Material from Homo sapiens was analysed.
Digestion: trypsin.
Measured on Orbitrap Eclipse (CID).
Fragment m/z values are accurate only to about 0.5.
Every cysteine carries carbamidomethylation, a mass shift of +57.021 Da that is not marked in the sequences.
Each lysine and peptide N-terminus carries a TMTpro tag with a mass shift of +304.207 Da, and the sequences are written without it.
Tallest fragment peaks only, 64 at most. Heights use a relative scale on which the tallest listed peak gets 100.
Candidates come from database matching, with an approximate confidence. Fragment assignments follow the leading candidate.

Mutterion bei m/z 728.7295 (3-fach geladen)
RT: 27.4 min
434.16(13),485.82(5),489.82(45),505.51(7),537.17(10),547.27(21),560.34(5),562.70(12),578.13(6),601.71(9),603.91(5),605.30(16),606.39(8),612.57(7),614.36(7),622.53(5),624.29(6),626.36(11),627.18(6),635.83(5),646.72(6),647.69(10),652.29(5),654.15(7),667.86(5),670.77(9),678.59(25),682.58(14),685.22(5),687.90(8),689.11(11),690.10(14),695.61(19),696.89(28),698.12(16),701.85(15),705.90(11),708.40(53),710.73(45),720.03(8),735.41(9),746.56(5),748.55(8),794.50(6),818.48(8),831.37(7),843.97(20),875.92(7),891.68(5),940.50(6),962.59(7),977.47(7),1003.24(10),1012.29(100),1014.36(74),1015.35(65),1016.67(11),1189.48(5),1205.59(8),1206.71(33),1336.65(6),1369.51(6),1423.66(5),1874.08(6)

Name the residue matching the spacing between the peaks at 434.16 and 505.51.
The match is alanine (A): gap 71.35, residue mass 71.04.

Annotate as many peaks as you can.
434.16 b1 | 489.82 y6 2+ | 505.51 b2 | 537.17 b7-H2O 2+ | 547.27 y7 2+ | 603.91 b8 2+ | 735.41 b4 | 875.92 y13 2+ | 962.59 b6 | 1189.48 b8-NH3 | 1205.59 y8-NH3 | 1206.71 b8 | 1336.65 y9

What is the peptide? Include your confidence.
EATELNEDGSQVKR
Posterior probability: 99%

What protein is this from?
RCC1 domain-containing protein 1 (RCCD1, A6NED2), residues 259 to 272.